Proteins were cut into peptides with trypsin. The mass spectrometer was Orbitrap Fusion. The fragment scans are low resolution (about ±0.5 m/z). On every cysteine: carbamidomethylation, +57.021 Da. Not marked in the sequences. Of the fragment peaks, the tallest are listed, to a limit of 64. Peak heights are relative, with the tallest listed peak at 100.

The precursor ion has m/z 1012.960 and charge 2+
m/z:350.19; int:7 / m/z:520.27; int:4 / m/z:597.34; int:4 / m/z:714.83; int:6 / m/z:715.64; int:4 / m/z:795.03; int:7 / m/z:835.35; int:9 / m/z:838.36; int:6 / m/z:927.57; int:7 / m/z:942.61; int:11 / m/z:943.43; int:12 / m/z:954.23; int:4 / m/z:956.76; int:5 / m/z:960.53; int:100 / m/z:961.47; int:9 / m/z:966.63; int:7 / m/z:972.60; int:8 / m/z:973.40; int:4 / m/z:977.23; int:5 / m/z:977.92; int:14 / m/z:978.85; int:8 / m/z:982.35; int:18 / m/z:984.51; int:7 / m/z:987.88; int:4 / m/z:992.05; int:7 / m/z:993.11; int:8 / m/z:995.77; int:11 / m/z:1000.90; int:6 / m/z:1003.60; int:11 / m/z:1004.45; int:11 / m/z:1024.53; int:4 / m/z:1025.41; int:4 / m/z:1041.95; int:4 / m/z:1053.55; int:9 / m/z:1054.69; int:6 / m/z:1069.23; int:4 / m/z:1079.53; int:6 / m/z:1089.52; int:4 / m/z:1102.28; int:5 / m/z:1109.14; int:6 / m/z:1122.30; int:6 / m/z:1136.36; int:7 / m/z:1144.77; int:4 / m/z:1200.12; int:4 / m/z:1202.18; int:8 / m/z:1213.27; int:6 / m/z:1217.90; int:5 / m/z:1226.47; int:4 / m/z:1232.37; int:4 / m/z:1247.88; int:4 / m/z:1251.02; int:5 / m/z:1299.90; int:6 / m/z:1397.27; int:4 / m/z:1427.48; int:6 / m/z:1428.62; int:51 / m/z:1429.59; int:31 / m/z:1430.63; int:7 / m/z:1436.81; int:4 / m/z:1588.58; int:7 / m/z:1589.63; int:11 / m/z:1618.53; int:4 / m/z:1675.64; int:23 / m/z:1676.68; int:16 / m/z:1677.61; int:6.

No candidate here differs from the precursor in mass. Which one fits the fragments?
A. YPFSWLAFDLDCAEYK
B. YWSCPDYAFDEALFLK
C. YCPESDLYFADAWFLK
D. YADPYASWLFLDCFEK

The answer is B.

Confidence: near certain, 99%
Fragment assignments: 1428.62 [y12], 1429.59 [y12 13C], 1675.64 [y14], 982.35 [y8], 1676.68 [y14 13C], 1003.60 [parent-H2O²⁺], 1053.55 [y9], 835.35 [y7], 1588.58 [y13], 350.19 [b2], 838.36 [y14²⁺], 1054.69 [y9 13C], 714.83 [y12²⁺], 520.27 [y4], 1618.53 [b13], 954.23 [b7-H2O]